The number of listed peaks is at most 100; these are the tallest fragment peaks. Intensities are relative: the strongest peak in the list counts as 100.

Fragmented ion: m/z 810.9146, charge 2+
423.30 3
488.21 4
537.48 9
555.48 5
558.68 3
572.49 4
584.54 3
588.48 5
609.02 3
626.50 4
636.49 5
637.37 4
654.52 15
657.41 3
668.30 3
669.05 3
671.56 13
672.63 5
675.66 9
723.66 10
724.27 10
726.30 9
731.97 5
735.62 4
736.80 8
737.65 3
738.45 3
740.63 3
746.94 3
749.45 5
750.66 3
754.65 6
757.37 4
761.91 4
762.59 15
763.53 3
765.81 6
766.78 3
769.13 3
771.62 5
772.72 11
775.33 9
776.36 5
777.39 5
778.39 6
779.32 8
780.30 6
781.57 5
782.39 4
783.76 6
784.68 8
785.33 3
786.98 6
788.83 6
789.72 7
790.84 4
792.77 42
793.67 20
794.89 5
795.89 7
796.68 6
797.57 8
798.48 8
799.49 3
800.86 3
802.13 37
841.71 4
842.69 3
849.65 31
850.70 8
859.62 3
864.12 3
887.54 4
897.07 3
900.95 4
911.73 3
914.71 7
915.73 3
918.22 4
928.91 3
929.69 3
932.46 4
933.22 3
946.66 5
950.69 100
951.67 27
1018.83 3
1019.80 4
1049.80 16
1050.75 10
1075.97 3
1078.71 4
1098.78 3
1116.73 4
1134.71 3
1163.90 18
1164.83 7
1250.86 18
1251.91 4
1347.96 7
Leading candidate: IGEASNVTSSSTGGVVR (0.99)
Mods: none
Chemical formula: C65H113N21O27
Theoretical neutral mass: 1619.8115 Da
Share of listed intensity explained: 51%
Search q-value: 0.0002
Protein's organism: Selaginella moellendorffii
Precursor neutral mass: 1619.815 Da
Residues the ladder does not order: I1-G2, E3-A4, G13-V15, V16-R17
Interpreted peaks: y10+ (950.69), parent-H2O++ (802.13), y9+ (849.65), y10+ iso1 (951.67), y12+ (1163.90), y13+ (1250.86), y11+ (1049.80), b7-NH3+ (654.52), y8+ (762.59), b7+ (671.56), b8+ (772.72), y11+ iso1 (1050.75), y15++ (726.30), y7+ (675.66), y9+ iso1 (850.70), b15+ (1347.96), y12+ iso1 (1164.83), b7+ iso1 (672.63), b6-NH3+ (555.48), y6+ (588.48), b10+ (946.66), y13+ iso1 (1251.91), b9-H2O+ (841.71), b6+ (572.49), b12-H2O+ (1116.73), b12+ (1134.71), b9+ (859.62), y8+ iso1 (763.53), b10-NH3+ (929.69)

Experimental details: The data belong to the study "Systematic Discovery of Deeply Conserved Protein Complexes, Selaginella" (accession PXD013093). Derived from Selaginella moellendorffii. Peptides were generated by digestion with trypsin. Instrument = Orbitrap Fusion Lumos. Low-resolution MS/MS; allow 0.5 m/z on fragment masses.